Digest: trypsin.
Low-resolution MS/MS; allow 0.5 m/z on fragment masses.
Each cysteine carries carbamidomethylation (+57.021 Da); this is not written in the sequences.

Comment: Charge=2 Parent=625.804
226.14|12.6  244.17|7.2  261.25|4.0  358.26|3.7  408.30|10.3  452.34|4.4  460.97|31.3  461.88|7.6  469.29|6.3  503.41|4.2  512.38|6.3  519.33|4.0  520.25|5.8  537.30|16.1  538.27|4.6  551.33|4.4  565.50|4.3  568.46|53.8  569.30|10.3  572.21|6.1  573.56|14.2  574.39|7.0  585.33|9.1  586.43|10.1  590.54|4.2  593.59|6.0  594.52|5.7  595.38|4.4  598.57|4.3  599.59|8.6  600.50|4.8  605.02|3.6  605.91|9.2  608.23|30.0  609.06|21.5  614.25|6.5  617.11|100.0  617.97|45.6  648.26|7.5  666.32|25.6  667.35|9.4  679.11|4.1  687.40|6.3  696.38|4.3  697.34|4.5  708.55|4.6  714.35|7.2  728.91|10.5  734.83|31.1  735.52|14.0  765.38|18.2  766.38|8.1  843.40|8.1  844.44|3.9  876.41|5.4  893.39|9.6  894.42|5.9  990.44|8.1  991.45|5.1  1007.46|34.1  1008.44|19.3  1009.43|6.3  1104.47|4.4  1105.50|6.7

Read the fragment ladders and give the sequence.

From precursor m/z 625.804 and charge 2+, the neutral mass comes to 1249.593 Da.

y ladder as read from the C-terminus, with water plus a proton (19.018) as the base:
y2 261.25: +242.23 = possibly E + L/I, or K/Q + N (order not shown)
y3 408.30: +147.05 = F
y4 537.30: +129.00 = E
y5 666.32: +129.02 = E
y6 765.38: +99.06 = V
y7 893.39: +128.01 = K/Q
y8 1007.46: +114.07 = N
What is left from the last y ion to MH+: 243.14 = possibly D + K/Q, or E + N, or G + W, or R + S (order not shown)

Beginning at a proton (1.007), read the b ions from the N-terminus:
b 358.26: +357.25 = an unresolved gap
b 585.33: +227.07 = possibly A + R, or K/Q + V, or L/I + N (order not shown)
b 714.35: +129.02 = E
b 843.40: +129.05 = E
b 990.44: +147.04 = F
b 1104.47: +114.03 = N
Subtracting water and the last b ion from MH+: 128.12 = K/Q

Together the steps give [243.14 Da]N(K/Q)VEEFN(K/Q), with each open stretch written as its mass.

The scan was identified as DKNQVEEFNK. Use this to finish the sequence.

243.14 Da is DK, whose residues add up to 243.122.
Its calculated mass is 1249.594 Da, and the precursor gives 1249.593.

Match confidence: 0.99
Fragment annotation: 226.14 = b2-H2O | 261.25 = y2 | 358.26 = b3 | 408.30 = y3 | 469.29 = b4-NH3 | 519.33 = y4-H2O | 520.25 = y4-NH3 | 537.30 = y4 | 538.27 = y4 13C | 568.46 = y9++ | 585.33 = b5 | 617.11 = precursor-H2O++ | 648.26 = y5-H2O | 666.32 = y5 | 667.35 = y5 13C | 696.38 = b6-H2O | 697.34 = b6-NH3 | 714.35 = b6 | 765.38 = y6 | 766.38 = y6 13C | 843.40 = b7 | 844.44 = b7 13C | 876.41 = y7-NH3 | 893.39 = y7 | 894.42 = y7 13C | 990.44 = b8 | 991.45 = b8 13C | 1007.46 = y8 | 1008.44 = y8 13C | 1104.47 = b9